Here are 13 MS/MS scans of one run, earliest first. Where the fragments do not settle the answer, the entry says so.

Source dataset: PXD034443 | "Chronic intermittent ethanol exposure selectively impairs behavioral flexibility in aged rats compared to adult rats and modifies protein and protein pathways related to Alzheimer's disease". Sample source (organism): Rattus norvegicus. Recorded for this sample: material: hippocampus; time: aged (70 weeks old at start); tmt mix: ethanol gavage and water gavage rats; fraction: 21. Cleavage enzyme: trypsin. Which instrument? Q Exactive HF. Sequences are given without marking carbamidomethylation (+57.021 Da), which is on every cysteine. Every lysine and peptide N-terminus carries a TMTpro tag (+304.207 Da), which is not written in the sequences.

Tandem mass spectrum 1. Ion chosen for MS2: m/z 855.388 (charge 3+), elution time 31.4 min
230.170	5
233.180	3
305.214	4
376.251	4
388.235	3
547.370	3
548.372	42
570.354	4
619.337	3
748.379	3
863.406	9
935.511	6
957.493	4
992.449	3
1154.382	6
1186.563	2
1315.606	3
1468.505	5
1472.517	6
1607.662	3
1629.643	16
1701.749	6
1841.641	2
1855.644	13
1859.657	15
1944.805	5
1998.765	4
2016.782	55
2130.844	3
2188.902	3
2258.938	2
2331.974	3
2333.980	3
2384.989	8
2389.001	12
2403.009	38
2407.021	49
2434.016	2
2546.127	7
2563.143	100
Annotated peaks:
mz,ion
548.37,y2
935.51,y7
1315.61,y11
1701.75,y14
2188.90,y18
376.25,b1
619.34,b3
748.38,b4
863.41,b5
992.45,b6
1629.64,b12
2016.78,b17
1998.77,b17-H2O
305.21,intact tag
Proposed peptides: {"ANEEDEQEEGGDGASGDPK with a sodium ion in place of a proton (+21.982 Da); the site is not settled": 0.40}
Measured neutral mass: 2563.142 Da

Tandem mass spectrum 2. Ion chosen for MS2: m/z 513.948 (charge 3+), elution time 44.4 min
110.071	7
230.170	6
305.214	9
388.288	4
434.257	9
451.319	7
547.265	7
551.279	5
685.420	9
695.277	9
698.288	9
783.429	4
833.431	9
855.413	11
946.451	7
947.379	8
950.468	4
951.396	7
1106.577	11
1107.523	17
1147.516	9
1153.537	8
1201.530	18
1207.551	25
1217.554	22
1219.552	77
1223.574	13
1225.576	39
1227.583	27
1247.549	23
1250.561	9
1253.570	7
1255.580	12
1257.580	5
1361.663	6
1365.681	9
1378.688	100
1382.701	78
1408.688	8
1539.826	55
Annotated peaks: none made
Proposed peptides: none found
Measured neutral mass: 1538.822 Da

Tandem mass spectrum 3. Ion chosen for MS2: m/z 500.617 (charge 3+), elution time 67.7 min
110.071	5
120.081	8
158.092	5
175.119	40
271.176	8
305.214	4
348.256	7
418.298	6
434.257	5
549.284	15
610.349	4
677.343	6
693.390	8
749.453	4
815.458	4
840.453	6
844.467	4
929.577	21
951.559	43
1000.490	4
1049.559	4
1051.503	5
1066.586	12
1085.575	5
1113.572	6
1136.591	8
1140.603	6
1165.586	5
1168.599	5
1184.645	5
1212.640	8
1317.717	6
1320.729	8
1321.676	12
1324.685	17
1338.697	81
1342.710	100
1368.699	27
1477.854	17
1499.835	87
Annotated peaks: none made
Proposed peptides: unknown
Measured neutral mass: 1498.829 Da

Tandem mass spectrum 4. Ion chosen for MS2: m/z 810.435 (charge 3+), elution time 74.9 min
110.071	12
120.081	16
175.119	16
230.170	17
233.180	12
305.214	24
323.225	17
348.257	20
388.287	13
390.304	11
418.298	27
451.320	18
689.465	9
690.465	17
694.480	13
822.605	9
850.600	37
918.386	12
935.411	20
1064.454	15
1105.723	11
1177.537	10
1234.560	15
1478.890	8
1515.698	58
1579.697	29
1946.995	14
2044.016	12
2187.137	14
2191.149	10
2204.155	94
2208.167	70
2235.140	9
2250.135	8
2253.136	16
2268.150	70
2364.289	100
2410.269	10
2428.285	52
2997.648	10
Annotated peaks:
mz,ion
175.12,y1
935.41,y7
1064.45,y8
1177.54,y9
1579.70,y13
418.30,b1
850.60,b2
1105.72,b5
918.39,y7-NH3
1515.70,y13-CH4SO
390.30,a1
822.61,a2
305.21,intact tag
Proposed peptides: {"LKPGTM(ox)IEWGNNW(diox)AR": 0.40, "LKPGTM(ox)IEW(diox)GNNWAR": 0.40}
Same sequence; the site is what is uncertain.
Taxon: Rattus norvegicus; Measured neutral mass: 2428.283 Da

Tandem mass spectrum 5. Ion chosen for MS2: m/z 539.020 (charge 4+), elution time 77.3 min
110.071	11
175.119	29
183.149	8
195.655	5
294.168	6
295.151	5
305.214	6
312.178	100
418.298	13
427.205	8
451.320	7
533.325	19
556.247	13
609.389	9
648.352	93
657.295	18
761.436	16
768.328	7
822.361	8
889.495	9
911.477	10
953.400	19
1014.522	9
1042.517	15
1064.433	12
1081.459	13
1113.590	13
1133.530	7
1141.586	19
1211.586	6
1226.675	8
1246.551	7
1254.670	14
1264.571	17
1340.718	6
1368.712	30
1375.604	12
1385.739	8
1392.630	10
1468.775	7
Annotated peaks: none made
Proposed peptides: unknown
Measured neutral mass: 2152.051 Da

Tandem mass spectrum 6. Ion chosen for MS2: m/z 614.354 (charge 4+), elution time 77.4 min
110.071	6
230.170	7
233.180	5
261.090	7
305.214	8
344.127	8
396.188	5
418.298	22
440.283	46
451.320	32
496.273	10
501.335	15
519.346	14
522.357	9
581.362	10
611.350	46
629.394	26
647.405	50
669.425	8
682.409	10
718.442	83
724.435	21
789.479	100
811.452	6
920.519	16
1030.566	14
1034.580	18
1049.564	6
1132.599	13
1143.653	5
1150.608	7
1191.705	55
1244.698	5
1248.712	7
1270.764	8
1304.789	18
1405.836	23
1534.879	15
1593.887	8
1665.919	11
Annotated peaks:
mz,ion
1191.71,y7
1304.79,y8
1405.84,y9
1534.88,y10
418.30,b1
920.52,b5
1049.56,b6
1150.61,b7
1132.60,b7-H2O
110.07,immonium H
305.21,intact tag
Proposed peptides: {"IHETIETINQLKTQR, carrying a sodium ion in place of a proton (+21.982 Da) at an undetermined site": 0.40}
Measured neutral mass: 2453.387 Da

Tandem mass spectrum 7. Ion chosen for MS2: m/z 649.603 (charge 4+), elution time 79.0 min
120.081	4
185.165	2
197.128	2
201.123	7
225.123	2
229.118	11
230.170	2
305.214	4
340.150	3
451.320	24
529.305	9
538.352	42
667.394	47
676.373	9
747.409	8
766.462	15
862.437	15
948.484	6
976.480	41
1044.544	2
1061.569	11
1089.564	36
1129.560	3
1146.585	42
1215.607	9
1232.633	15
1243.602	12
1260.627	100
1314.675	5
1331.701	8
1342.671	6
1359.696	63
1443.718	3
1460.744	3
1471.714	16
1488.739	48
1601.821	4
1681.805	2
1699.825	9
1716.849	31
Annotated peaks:
mz,ion
451.32,y1
538.35,y2
667.39,y3
766.46,y4
529.31,b2
676.37,b3
747.41,b4
862.44,b5
976.48,b6
1089.56,b7
1146.59,b8
1260.63,b9
1359.70,b10
1488.74,b11
1601.82,b12
1716.85,b13
1129.56,b8-NH3
1243.60,b9-NH3
1342.67,b10-NH3
1471.71,b11-NH3
1699.83,b13-NH3
948.48,a6
1061.57,a7
1232.63,a9
1331.70,a10
1460.74,a11
201.12,internal VE-CO
229.12,internal VE
120.08,immonium F
305.21,intact tag
Proposed peptides: {"SHFADNLGNVEIDLVESK": 0.99}
Taxon: Rattus norvegicus; Measured neutral mass: 2594.383 Da; Termini: one end was not made by the enzyme

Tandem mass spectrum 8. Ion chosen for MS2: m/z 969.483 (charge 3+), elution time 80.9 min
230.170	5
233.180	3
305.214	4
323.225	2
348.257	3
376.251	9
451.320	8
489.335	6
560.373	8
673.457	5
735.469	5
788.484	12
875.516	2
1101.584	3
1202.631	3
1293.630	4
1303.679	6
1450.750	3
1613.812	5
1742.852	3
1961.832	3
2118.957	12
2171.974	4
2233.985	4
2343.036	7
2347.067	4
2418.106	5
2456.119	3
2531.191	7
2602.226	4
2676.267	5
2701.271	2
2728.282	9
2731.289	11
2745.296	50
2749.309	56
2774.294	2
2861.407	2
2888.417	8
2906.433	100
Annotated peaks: none made
Proposed peptides: unidentified
Measured neutral mass: 2905.427 Da

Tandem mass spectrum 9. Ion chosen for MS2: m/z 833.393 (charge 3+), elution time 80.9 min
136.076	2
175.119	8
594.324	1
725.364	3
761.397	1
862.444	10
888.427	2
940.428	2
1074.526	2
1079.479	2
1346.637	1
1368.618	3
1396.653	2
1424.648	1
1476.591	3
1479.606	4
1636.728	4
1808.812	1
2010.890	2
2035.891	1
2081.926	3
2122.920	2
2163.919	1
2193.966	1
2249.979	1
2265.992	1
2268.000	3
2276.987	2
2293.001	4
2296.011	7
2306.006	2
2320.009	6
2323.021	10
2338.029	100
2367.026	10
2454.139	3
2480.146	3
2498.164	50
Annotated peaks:
mz,ion
175.12,y1
761.40,y7
862.44,y8
1074.53,y10
1346.64,y13
2035.89,y18
2122.92,y19
594.32,b3
725.36,b4
888.43,b5
1424.65,b10
1636.73,b12
1808.81,b14
2010.89,b16
2081.93,b17
1396.65,a10
2498.16,parent
136.08,immonium Y
Proposed peptides: {"ASMMYLENGTPDTAAMALER + a sodium ion in place of a proton (+21.982 Da) (site open)": 0.90}
Measured neutral mass: 2497.157 Da

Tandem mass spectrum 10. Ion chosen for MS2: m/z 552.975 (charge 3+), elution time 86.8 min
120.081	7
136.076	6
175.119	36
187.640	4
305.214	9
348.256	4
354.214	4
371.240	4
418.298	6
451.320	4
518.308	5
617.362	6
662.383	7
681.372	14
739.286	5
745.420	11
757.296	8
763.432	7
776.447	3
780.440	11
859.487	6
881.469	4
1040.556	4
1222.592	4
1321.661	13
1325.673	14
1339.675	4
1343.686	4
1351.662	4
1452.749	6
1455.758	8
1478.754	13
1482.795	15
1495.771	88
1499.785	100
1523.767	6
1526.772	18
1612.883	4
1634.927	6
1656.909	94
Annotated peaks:
mz,ion
175.12,y1
617.36,y5
881.47,y7
418.30,b1
776.45,b4
1040.56,b6
1482.80,b10
1222.59,y10-NH3
1656.91,parent
305.21,intact tag
Proposed peptides: {"LTQELEILTDR with a sodium ion in place of a proton (+21.982 Da); the site is not settled": 0.35}
Measured neutral mass: 1655.903 Da

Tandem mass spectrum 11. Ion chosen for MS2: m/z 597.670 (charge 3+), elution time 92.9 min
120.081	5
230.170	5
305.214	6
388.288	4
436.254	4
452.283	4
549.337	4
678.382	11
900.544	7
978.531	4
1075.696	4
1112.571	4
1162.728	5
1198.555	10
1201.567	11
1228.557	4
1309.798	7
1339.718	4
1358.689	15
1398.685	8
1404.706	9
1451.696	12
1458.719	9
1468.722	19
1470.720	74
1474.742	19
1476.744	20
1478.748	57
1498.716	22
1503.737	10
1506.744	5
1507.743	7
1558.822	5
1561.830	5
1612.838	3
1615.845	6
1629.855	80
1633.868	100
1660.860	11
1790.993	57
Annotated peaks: none made
Proposed peptides: none found
Measured neutral mass: 1789.988 Da

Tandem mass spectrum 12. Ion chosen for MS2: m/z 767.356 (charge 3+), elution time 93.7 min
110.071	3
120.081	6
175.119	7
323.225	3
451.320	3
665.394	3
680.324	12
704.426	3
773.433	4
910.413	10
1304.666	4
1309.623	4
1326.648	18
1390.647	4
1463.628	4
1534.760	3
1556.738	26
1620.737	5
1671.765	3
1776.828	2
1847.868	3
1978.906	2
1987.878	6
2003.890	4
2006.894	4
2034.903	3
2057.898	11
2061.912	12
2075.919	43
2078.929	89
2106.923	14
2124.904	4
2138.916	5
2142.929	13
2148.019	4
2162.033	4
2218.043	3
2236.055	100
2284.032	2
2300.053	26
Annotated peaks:
mz,ion
175.12,y1
1390.65,y12
1620.74,y14
680.32,b3
910.41,b5
1463.63,b10
1776.83,b13
1847.87,b14
1978.91,b15
773.43,y7-CH4SO
1326.65,y12-CH4SO
1556.74,y14-CH4SO
1671.77,y15-CH4SO
2300.05,parent
120.08,immonium F
Proposed peptides: {"MEDTEPFSAELLSAMM(ox)R + a sodium ion in place of a proton (+21.982 Da) (site open)": 0.20, "MEDTEPFSAELLSAM(ox)MR and a sodium ion in place of a proton (+21.982 Da), position not fixed by the fragments": 0.20}
Same sequence; the site is what is uncertain.
Measured neutral mass: 2299.046 Da

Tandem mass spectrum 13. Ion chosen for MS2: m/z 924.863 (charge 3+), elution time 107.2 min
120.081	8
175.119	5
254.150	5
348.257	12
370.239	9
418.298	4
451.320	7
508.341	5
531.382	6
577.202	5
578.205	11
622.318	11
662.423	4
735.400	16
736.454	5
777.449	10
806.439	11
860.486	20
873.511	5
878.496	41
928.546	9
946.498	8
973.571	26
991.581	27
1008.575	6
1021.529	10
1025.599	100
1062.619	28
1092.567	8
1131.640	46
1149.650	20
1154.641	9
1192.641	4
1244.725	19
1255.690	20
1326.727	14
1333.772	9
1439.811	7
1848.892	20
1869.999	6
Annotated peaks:
mz,ion
175.12,y1
928.55,y8
1025.60,y9
1154.64,y10
1255.69,y11
1326.73,y12
1439.81,y13
418.30,b1
531.38,b2
662.42,b3
777.45,b4
878.50,b5
991.58,b6
1062.62,b7
1149.65,b8
1333.77,b10
1008.58,y9-NH3
860.49,b5-H2O
973.57,b6-H2O
1131.64,b8-H2O
1244.73,b9-H2O
Proposed peptides: {"LIMDTLASLALATEPPTESLLLR": 0.99}
Taxon: Rattus norvegicus; Measured neutral mass: 2771.567 Da; Termini: one end was not made by the enzyme